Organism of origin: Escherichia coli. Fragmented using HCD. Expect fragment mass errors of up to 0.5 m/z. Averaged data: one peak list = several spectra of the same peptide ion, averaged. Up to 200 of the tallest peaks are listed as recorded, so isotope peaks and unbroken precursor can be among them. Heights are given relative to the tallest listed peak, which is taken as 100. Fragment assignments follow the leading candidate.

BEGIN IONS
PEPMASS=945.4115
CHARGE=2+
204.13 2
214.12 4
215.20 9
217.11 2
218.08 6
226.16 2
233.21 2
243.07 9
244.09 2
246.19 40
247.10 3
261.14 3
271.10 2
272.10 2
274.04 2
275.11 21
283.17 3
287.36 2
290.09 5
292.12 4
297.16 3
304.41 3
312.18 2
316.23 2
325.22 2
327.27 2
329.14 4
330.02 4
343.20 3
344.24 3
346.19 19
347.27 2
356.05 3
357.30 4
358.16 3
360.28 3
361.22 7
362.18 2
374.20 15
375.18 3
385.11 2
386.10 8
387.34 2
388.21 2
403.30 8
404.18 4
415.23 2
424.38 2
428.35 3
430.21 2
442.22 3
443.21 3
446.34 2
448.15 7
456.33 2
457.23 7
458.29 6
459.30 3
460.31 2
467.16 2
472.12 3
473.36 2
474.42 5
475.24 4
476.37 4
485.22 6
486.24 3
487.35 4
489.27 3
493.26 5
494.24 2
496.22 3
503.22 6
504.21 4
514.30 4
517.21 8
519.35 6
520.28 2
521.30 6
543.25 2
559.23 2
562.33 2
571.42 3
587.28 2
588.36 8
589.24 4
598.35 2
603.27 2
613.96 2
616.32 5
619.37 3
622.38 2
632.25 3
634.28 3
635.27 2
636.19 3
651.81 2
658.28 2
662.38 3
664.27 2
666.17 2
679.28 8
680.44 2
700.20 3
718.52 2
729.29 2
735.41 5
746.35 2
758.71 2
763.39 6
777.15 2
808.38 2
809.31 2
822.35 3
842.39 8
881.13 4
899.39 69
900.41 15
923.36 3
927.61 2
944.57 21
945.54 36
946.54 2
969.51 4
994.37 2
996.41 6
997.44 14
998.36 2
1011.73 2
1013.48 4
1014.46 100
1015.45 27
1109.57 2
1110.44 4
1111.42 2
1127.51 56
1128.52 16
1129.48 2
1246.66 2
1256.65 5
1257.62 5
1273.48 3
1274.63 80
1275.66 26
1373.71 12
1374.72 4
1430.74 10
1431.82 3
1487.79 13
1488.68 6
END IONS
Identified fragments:
246.19  y2
361.22  y3
519.35  y5
679.28  y6
842.39  y7
899.39  y8
1014.46  y9
1127.51  y10
1274.63  y11
1373.71  y12
1430.74  y13
1487.79  y14
243.07  b2
403.30  b3
517.21  b5
616.32  b6
763.39  b7
343.20  y3-H2O
996.41  y9-H2O
997.44  y9-NH3
1109.57  y10-H2O
1110.44  y10-NH3
1256.65  y11-H2O
385.11  b3-H2O
442.22  b4-H2O
215.20  a2
489.27  a5
588.36  a6
362.18  y3 M+1
520.28  y5 M+1
680.44  y6 M+1
900.41  y8 M+1
998.36  y9-NH3 M+1
1015.45  y9 M+1
1111.42  y10-NH3 M+1
1128.52  y10 M+1
1275.66  y11 M+1
1374.72  y12 M+1
1431.82  y13 M+1
1488.68  y14 M+1
Match: LEC[Carbamidomethyl]GGVFIN[Deamidated]GYC[Carbamidomethyl]ASDAR
Match probability: 99%
Other candidates: none
Formula: C79H120N22O28S2 | Explained intensity: 59% | Bonds covered: 13 of 16 | Protein: Succinate semialdehyde dehydrogenase [NAD(P)+] Sad (sad, P76149) | Species: Escherichia coli | Order not fixed by the main ion series: L1-E2, A13-S14, A16-R17